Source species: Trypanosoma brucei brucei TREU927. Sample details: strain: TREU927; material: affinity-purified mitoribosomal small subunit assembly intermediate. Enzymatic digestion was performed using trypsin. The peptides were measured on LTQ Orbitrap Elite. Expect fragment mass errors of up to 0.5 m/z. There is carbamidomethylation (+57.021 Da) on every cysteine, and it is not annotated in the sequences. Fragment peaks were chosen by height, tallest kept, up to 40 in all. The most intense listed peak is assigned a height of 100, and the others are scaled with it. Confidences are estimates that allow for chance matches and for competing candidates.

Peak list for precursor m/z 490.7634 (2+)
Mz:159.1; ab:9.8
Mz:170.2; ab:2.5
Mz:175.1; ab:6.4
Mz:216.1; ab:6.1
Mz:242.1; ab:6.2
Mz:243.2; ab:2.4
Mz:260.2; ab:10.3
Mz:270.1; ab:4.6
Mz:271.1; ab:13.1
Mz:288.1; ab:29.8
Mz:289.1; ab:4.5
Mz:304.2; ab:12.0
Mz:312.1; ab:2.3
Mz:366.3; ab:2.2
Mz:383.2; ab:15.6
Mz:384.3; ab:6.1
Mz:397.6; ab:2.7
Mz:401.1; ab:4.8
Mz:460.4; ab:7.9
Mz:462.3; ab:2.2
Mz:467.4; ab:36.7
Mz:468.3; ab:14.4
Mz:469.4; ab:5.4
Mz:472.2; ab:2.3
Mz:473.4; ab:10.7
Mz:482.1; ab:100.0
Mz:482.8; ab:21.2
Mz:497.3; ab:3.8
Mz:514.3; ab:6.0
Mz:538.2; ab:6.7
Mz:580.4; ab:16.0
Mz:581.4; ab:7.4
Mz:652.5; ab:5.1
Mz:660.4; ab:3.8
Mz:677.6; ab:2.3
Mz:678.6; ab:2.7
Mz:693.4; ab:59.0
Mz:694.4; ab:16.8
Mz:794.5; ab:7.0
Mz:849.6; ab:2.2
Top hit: WTLLYER, probability 99%
Formula: C47H69N11O12
Calculated mass: 979.5127 Da
Explained intensity: 75%
Bonds covered: 6 of 6
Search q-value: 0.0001
Protein: NUDIX hydrolase, conserved (Tb11.01.7290, Q381M2)
Position in protein: 240-246
Species: Trypanosoma brucei
Precursor neutral mass: 979.512 Da
Order taken from the database: none
Assigned peaks: 175.1 = y1, 260.2 = a2, 270.1 = b2-H2O, 271.1 = b2-NH3, 288.1 = b2, 304.2 = y2, 383.2 = b3-H2O, 401.1 = b3, 467.4 = y3, 468.3 = y3 isotope, 482.1 = parent-H2O++, 514.3 = b4, 580.4 = y4, 581.4 = y4 isotope, 693.4 = y5, 694.4 = y5 isotope, 794.5 = y6